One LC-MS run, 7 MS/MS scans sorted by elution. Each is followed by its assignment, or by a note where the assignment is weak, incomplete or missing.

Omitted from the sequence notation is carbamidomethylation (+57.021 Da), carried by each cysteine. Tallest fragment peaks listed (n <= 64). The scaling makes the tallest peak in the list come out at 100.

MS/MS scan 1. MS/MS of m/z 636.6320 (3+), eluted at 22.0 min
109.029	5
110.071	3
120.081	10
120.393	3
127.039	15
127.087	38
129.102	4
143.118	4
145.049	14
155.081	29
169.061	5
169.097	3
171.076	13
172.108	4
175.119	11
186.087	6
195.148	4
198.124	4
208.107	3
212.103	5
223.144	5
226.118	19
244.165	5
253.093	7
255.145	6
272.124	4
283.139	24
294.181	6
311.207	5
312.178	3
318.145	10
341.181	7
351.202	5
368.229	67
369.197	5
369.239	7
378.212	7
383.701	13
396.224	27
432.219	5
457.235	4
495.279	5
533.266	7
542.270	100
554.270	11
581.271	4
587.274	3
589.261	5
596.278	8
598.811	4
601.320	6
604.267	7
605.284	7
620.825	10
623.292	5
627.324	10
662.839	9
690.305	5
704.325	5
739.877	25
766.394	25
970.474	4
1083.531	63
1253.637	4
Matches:
1. GCAFCGGLGHRITDCPK via the M+2 peak, probability 0.25
Observed mass: 1906.874 Da (M+2 peak)
Identified fragments:
imm. H 110.071
imm. F 120.081
y(1)-H2O+ 129.102
y(2)+ 244.165
y(9)-H2O++ 533.266
y(9)++ 542.270
y(10)++ 598.811
y(11)++ 627.324
y(9)+ 1083.531
y(11)+ 1253.637

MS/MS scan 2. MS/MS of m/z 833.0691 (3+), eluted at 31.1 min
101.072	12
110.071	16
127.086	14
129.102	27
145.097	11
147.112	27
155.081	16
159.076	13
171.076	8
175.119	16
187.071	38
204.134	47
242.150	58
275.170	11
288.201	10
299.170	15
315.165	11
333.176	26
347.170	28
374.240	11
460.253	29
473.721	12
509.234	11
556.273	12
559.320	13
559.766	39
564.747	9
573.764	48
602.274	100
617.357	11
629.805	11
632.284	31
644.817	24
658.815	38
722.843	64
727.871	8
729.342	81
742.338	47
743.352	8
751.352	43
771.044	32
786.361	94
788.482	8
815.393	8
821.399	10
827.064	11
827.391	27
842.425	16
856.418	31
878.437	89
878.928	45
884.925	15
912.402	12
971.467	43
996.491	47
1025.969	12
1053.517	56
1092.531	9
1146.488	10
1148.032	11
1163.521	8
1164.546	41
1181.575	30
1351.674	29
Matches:
1. GEAGP(+15.99)KGEP(+15.99)GPHGIQGPIGPP(+15.99)GEEGK, probability 0.70
Observed mass: 2496.185 Da
Identified fragments:
imm. Q 101.072
imm. H 110.071
internal GP-CO 127.086
y(1)-H2O+ 129.102
y(1)+ 147.112
internal GP 155.081
a(2)+ 159.076
internal GP(+15.99) 171.076
b(2)+ 187.071
y(2)+ 204.134
internal P(+15.99)K 242.150
internal GP(+15.99)K 299.170
y(3)-H2O+ 315.165
y(3)+ 333.176
b(6)+ 556.273
b(12)-H2O++ 564.747
b(12)++ 573.764
b(13)++ 602.274
y(6)+ 632.284
b(14)++ 658.815
b(15)++ 722.843
y(7)+ 729.342
b(8)+ 742.338
b(16)++ 751.352
y(24)+++ 771.044
y(8)+ 786.361
precursor-H2O+++ 827.064
precursor-NH3+++ 827.391
b(18)++ 856.418
y(18)++ 878.437
b(19)++ 884.925
b(10)+ 912.402
y(20)++ 971.467
y(10)+ 996.491
y(11)+ 1053.517
y(12)-NH3+ 1164.546
y(12)+ 1181.575
y(14)+ 1351.674

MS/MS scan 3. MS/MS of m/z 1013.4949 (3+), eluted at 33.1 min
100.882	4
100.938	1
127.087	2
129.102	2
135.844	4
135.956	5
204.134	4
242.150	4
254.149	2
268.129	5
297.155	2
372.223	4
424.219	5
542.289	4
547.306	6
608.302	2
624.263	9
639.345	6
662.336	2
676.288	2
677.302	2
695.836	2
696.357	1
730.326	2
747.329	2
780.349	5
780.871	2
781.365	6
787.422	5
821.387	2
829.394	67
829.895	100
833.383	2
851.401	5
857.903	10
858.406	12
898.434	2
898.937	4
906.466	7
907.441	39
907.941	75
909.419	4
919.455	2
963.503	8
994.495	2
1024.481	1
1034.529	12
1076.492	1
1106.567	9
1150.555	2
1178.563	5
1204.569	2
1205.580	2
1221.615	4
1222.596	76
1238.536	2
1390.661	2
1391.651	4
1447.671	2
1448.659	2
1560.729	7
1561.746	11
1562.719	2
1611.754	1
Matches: no confident match
Observed mass: 3037.463 Da

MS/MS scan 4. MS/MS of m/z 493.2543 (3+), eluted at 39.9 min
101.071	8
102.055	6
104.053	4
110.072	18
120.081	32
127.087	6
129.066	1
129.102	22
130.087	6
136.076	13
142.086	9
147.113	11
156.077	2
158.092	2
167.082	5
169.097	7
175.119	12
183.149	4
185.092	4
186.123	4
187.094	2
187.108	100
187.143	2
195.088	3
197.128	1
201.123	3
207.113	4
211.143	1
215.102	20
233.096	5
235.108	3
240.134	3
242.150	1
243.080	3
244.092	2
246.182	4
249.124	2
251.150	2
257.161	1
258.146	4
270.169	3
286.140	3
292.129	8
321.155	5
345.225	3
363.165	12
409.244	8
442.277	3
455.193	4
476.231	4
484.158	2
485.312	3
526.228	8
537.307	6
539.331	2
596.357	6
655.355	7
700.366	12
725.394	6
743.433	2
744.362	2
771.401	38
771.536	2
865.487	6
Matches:
1. HGCEKPLGFYIR via the M+1 peak, probability 0.50
Observed mass: 1476.741 Da (M+1 peak)
Identified fragments:
imm. E 102.055
imm. H 110.072
imm. F 120.081
imm. Y 136.076
y(1)-NH3+ 158.092
y(1)+ 175.119
b(2)+ 195.088
b(4)+ 484.158
y(5)+ 655.355
y(7)+ 865.487

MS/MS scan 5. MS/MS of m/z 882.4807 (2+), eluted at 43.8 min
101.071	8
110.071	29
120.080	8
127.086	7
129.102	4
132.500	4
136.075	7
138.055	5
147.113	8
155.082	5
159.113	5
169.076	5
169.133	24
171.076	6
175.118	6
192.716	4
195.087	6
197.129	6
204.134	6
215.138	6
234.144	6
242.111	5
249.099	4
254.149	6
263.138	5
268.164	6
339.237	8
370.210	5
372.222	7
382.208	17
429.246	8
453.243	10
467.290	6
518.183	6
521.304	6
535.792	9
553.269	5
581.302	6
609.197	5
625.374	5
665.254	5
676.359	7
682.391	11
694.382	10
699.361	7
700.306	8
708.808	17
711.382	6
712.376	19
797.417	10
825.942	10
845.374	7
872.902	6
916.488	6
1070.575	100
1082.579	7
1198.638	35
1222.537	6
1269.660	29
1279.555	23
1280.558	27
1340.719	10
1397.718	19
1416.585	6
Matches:
1. IGPVGAAGAPGPHGPVGPAGK, probability 0.99
Explained intensity: 58% | Backbone bonds with an ion: 15 of 20 | Taxon: Homo sapiens | Observed mass: 1762.947 Da | Specificity: one end was not made by the enzyme
Identified fragments:
imm. H 110.071
internal GP-CO 127.086
y(1)-H2O+ 129.102
y(1)+ 147.113
internal GP 155.082
internal PV-CO 169.133
internal HG 195.087
internal PV 197.129
y(2)+ 204.134
internal GPV 254.149
b(3)+ 268.164
y(4)+ 372.222
y(5)+ 429.246
internal PVGAAG 453.243
y(12)++ 535.792
y(7)+ 625.374
y(8)+ 682.391
b(9)+ 694.382
y(17)++ 699.361
y(19)++ 797.417
y(20)++ 825.942
y(10)+ 916.488
y(12)+ 1070.575
b(13)+ 1082.579
y(14)+ 1198.638
y(15)+ 1269.660
y(16)+ 1340.719
y(17)+ 1397.718

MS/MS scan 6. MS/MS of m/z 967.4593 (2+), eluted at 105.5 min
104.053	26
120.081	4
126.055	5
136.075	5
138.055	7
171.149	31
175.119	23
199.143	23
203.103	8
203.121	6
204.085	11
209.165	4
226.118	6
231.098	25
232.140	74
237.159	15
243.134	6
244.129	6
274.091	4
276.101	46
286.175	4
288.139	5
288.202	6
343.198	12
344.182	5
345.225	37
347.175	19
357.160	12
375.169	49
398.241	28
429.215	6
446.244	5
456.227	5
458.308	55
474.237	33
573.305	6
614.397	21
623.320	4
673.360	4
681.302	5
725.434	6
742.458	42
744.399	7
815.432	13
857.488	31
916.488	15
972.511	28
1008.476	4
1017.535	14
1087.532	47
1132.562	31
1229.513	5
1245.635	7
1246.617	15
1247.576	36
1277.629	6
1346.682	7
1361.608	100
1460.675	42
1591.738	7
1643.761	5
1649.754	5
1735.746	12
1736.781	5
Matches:
1. VVSGMVNCN(+0.98)DDQGVLLGR, probability 0.99
Explained intensity: 74% | Backbone bonds with an ion: 15 of 17 | Taxon: Homo sapiens | Observed mass: 1932.904 Da
Identified fragments:
imm. M 104.053
a(2)+ 171.149
y(1)+ 175.119
b(2)+ 199.143
internal VSG-H2O 226.118
y(2)+ 232.140
internal VSG 244.129
internal SGM 276.101
b(3)+ 286.175
internal GMV 288.139
b(4)+ 343.198
y(3)+ 345.225
internal VSGM 375.169
internal QGVL 398.241
a(5)+ 446.244
b(5)-H2O+ 456.227
y(4)+ 458.308
b(5)+ 474.237
b(6)+ 573.305
y(6)+ 614.397
y(12)++ 681.302
y(7)-NH3+ 725.434
y(7)+ 742.458
y(8)+ 857.488
y(9)+ 972.511
y(10)+ 1087.532
y(11)+ 1247.576
y(12)+ 1361.608
y(13)+ 1460.675
y(14)+ 1591.738
y(16)+ 1735.746

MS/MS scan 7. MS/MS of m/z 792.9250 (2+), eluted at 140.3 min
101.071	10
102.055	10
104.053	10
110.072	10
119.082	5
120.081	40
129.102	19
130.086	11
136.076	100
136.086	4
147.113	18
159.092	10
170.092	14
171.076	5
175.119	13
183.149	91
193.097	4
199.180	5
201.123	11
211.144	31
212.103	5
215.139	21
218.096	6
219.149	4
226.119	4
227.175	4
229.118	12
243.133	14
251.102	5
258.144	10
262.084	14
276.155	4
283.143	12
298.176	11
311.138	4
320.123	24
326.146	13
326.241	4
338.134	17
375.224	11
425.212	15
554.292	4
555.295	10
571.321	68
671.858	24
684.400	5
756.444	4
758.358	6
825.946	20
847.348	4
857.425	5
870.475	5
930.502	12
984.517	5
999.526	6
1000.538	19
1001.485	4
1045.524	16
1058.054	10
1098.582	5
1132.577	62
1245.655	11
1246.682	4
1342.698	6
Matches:
1. LEPISN(+0.98)DDLLVVEK, probability 0.98
Explained intensity: 28% | Backbone bonds with an ion: 8 of 13 | Taxon: Homo sapiens | Observed mass: 1583.835 Da
Identified fragments:
imm. E 102.055
y(1)-H2O+ 129.102
y(1)-NH3+ 130.086
y(1)+ 147.113
a(2)+ 215.139
b(2)+ 243.133
y(2)-H2O+ 258.144
y(2)+ 276.155
internal PIS 298.176
internal LLV 326.241
y(3)+ 375.224
y(12)++ 671.858
y(8)+ 930.502
y(9)+ 1045.524
y(10)+ 1132.577
y(11)+ 1245.655
y(12)+ 1342.698

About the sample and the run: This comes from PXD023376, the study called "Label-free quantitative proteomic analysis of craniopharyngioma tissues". The sample derives from Homo sapiens. Label-free proteomic comparison of the two craniopharyngioma subtypes, adamantinomatous (ACP) and papillary (PCP), using frozen tumor tissue. Six ACP and six PCP tumors were each analysed by single-run LC-MS/MS to find subtype-associated protein changes. The sample: material: tumor tissue; clinical group: papillary craniopharyngioma. The digestion used trypsin. Mass spectrometer Q Exactive Plus, fragmentation HCD.